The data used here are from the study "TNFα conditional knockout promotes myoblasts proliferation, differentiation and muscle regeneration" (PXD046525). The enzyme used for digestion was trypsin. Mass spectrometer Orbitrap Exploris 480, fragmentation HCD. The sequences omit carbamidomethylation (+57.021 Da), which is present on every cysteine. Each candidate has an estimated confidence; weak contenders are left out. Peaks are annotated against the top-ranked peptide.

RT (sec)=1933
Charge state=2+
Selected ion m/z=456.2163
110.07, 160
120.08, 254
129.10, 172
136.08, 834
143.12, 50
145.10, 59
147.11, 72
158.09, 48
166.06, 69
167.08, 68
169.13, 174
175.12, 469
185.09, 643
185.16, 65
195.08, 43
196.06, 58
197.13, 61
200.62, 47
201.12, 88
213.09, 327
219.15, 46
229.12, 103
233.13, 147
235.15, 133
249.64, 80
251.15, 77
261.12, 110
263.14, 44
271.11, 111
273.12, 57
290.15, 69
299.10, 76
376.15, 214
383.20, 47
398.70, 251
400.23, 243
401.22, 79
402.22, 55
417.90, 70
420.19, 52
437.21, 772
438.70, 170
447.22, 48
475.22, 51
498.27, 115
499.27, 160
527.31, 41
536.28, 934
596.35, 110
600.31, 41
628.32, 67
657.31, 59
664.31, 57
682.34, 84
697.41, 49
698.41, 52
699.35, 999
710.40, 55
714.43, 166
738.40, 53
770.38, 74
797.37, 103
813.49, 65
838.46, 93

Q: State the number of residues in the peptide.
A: A total of 7 residues.

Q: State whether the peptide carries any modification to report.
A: No modifications to list.

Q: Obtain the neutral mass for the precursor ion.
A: Take the m/z, subtract 1.00728, multiply what remains by 2, and you get 910.418 Da.

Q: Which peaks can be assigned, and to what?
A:
* 120.08 = immonium F
* 136.08 = immonium Y
* 158.09 = y1-NH3
* 175.12 = y1
* 185.09 = a2
* 195.08 = b2-H2O
* 213.09 = b2
* 233.13 = int(PY-CO)
* 235.15 = int(YV-CO)
* 261.12 = int(PY)
* 263.14 = int(YV)
* 273.12 = y2-NH3
* 290.15 = y2
* 376.15 = b3
* 398.70 = y6^2
* 420.19 = y3-NH3
* 437.21 = y3
* 447.22 = a4
* 475.22 = b4
* 536.28 = y4
* 699.35 = y5

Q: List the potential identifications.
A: DPYVFDR (confidence 0.99)

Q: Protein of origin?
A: Cytosolic phospholipase A2 (Pla2g4a, P47713), residues 607 to 613.

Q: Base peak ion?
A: m/z 699.35: y5, the last 5 residues (YVFDR), charge 1+.

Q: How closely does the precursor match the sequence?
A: The theoretical m/z is 456.2165, which gives an error of -0.5 ppm.